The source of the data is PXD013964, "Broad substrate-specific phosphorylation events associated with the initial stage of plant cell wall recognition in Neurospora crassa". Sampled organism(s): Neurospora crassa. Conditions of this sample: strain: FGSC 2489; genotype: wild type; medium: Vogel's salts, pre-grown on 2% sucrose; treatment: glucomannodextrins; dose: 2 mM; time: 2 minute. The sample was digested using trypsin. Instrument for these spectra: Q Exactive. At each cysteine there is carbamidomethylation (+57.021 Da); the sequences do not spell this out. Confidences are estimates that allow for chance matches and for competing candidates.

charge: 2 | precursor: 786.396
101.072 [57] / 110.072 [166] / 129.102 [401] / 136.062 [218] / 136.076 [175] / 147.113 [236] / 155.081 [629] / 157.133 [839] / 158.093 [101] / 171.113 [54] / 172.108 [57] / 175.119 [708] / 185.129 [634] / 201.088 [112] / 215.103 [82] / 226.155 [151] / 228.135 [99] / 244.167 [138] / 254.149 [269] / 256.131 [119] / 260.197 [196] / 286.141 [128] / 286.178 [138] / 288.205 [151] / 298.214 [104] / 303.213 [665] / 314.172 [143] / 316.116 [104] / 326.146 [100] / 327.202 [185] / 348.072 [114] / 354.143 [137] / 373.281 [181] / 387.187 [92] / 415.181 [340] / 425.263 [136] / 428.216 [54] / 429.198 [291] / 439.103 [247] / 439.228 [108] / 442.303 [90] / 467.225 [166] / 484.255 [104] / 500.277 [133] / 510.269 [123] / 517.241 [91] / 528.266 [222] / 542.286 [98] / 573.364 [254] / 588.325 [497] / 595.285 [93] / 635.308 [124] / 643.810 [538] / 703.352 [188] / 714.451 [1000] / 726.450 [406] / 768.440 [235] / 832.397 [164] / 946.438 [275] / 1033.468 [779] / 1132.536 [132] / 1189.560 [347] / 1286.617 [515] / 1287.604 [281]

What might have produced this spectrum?
AITPGVSNEDYHIR
Match probability: 99%
Other contenders: none found

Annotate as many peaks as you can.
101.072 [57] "?" / 110.072 [166] "Imm-H" / 129.102 [401] "?" / 136.062 [218] "?" / 136.076 [175] "Imm-Y" / 147.113 [236] "?" / 155.081 [629] "int PG" / 157.133 [839] "a_2" / 158.093 [101] "y_1-NH3" / 171.113 [54] "?" / 172.108 [57] "?" / 175.119 [708] "y_1" / 185.129 [634] "b_2" / 201.088 [112] "?" / 215.103 [82] "?" / 226.155 [151] "?" / 228.135 [99] "?" / 244.167 [138] "?" / 254.149 [269] "int PGV" / 256.131 [119] "int TPG" / 260.197 [196] "?" / 286.141 [128] "?" / 286.178 [138] "b_3" / 288.205 [151] "y_2" / 298.214 [104] "?" / 303.213 [665] "?" / 314.172 [143] "?" / 316.116 [104] "?" / 326.146 [100] "?" / 327.202 [185] "?" / 348.072 [114] "?" / 354.143 [137] "?" / 373.281 [181] "?" / 387.187 [92] "?" / 415.181 [340] "?" / 425.263 [136] "y_3" / 428.216 [54] "?" / 429.198 [291] "?" / 439.103 [247] "?" / 439.228 [108] "?" / 442.303 [90] "?" / 467.225 [166] "?" / 484.255 [104] "?" / 500.277 [133] "?" / 510.269 [123] "?" / 517.241 [91] "y_8++" / 528.266 [222] "?" / 542.286 [98] "?" / 573.364 [254] "?" / 588.325 [497] "y_4" / 595.285 [93] "y_10++" / 635.308 [124] "?" / 643.810 [538] "y_11++" / 703.352 [188] "y_5" / 714.451 [1000] "?" / 726.450 [406] "?" / 768.440 [235] "?" / 832.397 [164] "y_6" / 946.438 [275] "y_7" / 1033.468 [779] "y_8" / 1132.536 [132] "y_9" / 1189.560 [347] "y_10" / 1286.617 [515] "y_11" / 1287.604 [281] "?"

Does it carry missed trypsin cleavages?
Zero.

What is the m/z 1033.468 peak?
The peak at m/z 1033.468 comes from y_8, that is, the last 8 residues (SNEDYHIR), charge 1+.

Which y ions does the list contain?
y1, y2, y3, y4, y5, y6, y7, y8, y9, y10 and y11.

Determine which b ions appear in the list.
b2 and b3.